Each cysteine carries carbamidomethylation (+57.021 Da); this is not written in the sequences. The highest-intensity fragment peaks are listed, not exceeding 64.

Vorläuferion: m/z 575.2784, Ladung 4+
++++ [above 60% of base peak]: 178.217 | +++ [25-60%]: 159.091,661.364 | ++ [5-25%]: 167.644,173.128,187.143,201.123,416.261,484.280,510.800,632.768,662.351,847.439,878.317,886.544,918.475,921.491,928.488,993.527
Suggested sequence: QEQAHDDAIWSVAWGTNK(gg)K
Reliability: tentative, 55%
Neutral mass: 2297.084 Da
Fragment assignments:
159.09 → W immonium
632.77 → b11-NH3++
661.36 → y5
847.44 → y6
878.32 → b8-NH3
918.48 → y7

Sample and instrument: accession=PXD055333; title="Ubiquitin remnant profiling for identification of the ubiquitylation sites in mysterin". Organism: Homo sapiens. Conditions of this sample: strain: HEK293T; material: cells; genotype: mysterin ATPase mutant (K2426A/K2775A) overexpression; extract: K-ε-GG ubiquitin remnant peptide enrichment. Digestion enzyme: trypsin. The peptide ions were fragmented by HCD; the mass spectrometer was Orbitrap Fusion Lumos.